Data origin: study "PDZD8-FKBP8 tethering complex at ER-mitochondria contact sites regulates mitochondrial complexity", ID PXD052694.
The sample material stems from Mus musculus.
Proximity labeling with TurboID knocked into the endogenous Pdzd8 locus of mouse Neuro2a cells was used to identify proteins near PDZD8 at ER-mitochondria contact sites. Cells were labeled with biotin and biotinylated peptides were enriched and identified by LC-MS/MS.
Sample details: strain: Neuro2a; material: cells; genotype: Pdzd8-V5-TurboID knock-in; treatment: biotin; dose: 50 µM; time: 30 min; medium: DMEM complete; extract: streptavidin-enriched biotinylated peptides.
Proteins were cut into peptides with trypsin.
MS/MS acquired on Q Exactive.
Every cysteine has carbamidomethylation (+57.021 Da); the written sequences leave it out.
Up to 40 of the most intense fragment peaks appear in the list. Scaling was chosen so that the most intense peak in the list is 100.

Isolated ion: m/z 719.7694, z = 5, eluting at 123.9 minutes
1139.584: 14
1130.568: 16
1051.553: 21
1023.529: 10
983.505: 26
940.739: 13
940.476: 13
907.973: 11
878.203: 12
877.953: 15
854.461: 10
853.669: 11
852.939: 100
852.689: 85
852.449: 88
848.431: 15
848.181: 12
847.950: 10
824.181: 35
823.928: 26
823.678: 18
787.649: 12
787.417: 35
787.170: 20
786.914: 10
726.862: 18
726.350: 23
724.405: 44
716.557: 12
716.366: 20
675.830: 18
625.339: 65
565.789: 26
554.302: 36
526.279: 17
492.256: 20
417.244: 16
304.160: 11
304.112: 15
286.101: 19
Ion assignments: 304.16 -> y2; 417.24 -> y3; 554.30 -> y4; 625.34 -> y5; 724.41 -> y6; 983.51 -> y8; 492.26 -> y8++; 1130.57 -> y9; 565.79 -> y9++; 675.83 -> y11++; 726.35 -> y12++; 304.11 -> b3; 286.10 -> b3-H2O; 716.37 -> precursor-NH3^5
Candidate peptides: {"STDFTSRDYYINIRKALVTGYFMQVAHLER": "90%"}
Mods: none
Elemental formula: C162H248N44O47S
Calculated monoisotopic mass: 3593.8089 Da
Error: +0.5 ppm
Backbone bonds with an ion: 10 of 29
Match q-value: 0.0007
Source protein: ATP-dependent RNA helicase DHX15 (Dhx15, O35286)
Protein positions: 677-706
Taxon: Mus musculus
Precursor neutral mass: 3593.811 Da
Stretches of unproven order: S1-D3, F4-V18, G20-Y21, M23-Q24, E29-R30